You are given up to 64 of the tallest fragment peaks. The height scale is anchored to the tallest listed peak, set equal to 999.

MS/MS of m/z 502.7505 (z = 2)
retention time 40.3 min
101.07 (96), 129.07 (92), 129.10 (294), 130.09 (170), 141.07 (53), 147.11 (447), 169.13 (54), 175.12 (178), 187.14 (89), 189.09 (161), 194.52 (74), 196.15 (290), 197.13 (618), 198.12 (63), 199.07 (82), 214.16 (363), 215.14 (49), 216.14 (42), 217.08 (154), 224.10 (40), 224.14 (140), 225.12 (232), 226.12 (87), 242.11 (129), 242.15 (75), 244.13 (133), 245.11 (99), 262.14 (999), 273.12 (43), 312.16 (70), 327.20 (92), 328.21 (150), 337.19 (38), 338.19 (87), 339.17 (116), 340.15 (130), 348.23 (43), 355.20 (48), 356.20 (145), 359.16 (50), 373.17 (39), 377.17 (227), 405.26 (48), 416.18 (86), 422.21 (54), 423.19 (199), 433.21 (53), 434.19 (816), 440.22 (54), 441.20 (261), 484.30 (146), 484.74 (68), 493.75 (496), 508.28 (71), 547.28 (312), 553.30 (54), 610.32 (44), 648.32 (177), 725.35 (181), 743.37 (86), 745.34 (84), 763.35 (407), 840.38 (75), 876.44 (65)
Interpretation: QLDTLGN(deam)DK
Posterior probability: 99%
Cleavages seen: 8 of 8 | Protein match: Keratin, type II cytoskeletal 4 (KRT4, P19013) | Taxon: Homo sapiens | Neutral mass: 1003.486 Da | Residues the ladder does not order: none
Peak assignments:
101.07 (96) [a1], 129.07 (92) [?], 129.10 (294) [y1-H2O], 130.09 (170) [y1-NH3], 141.07 (53) [?], 147.11 (447) [y1], 169.13 (54) [?], 175.12 (178) [?], 187.14 (89) [TL-CO internal], 189.09 (161) [DT-CO internal], 194.52 (74) [?], 196.15 (290) [?], 197.13 (618) [TL-H2O internal], 198.12 (63) [?], 199.07 (82) [DT-H2O internal], 214.16 (363) [a2], 215.14 (49) [TL internal], 216.14 (42) [?], 217.08 (154) [DT internal], 224.10 (40) [?], 224.14 (140) [b2-H2O], 225.12 (232) [b2-NH3], 226.12 (87) [?], 242.11 (129) [?], 242.15 (75) [b2], 244.13 (133) [y2-H2O], 245.11 (99) [y2-NH3], 262.14 (999) [y2], 273.12 (43) [?], 312.16 (70) [?], 327.20 (92) [?], 328.21 (150) [?], 337.19 (38) [?], 338.19 (87) [?], 339.17 (116) [b3-H2O], 340.15 (130) [b3-NH3], 348.23 (43) [?], 355.20 (48) [?], 356.20 (145) [?], 359.16 (50) [y3-H2O], 373.17 (39) [y7-H2O^2], 377.17 (227) [y3], 405.26 (48) [?], 416.18 (86) [y4-H2O], 422.21 (54) [?], 423.19 (199) [?], 433.21 (53) [?], 434.19 (816) [y4], 440.22 (54) [b4-H2O], 441.20 (261) [b4-NH3], 484.30 (146) [?], 484.74 (68) [?], 493.75 (496) [precursor-H2O^2], 508.28 (71) [?], 547.28 (312) [y5], 553.30 (54) [b5-H2O], 610.32 (44) [b6-H2O], 648.32 (177) [y6], 725.35 (181) [b7-H2O], 743.37 (86) [b7], 745.34 (84) [y7-H2O], 763.35 (407) [y7], 840.38 (75) [b8-H2O], 876.44 (65) [y8]

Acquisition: Sample species: Homo sapiens. The sample: material: saliva; clinical group: healthy. The proteins underwent trypsin digestion. How were the ions fragmented? By HCD.